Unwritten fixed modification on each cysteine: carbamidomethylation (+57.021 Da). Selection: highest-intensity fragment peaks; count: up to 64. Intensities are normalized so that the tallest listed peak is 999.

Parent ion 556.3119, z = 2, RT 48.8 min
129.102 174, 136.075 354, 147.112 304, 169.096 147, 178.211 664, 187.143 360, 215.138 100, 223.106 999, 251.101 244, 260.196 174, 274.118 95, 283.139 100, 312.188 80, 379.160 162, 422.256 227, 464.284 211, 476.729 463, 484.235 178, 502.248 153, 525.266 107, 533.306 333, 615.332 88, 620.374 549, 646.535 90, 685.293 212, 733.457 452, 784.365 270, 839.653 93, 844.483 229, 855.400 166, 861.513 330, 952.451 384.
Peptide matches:
- SYQIGVFGLK (prob. 0.99)
Chemical formula: C53H82N12O14; Share of listed intensity explained: 49%; Bonds covered: 6 of 9; Protein: CobQ/CobB/MinD/ParA nucleotide binding domain-containing protein (MSMEG_0067, A0QNJ7); Measured neutral mass: 1110.609 Da; Residues the ladder does not order: S1-Y2, G5-V6, F7-G8
Peak annotations:
129.10: y1-H2O
136.08: imm Y
147.11: y1
223.11: a2
251.10: b2
260.20: y2
379.16: b3
464.28: y4
620.37: y6
733.46: y7
844.48: y8-NH3
861.51: y8

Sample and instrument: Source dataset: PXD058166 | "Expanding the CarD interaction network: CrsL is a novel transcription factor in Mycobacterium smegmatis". Taxon: Mycolicibacterium smegmatis. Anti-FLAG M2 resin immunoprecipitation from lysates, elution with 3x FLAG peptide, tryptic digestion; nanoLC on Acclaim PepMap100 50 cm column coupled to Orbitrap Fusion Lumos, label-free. The sample: material: cells; genotype: ApeB-FLAG; treatment: anhydrotetracycline induction; dose: 10 ng/mL anhydrotetracycline; time: stationary phase (24 h); medium: Middlebrook 7H9 with 0.2% glycerol and 0.05% Tween 80; extract: anti-FLAG immunoprecipitation eluate. Protein digestion was performed with trypsin. Fragment spectra were generated by HCD and measured on Orbitrap Fusion Lumos.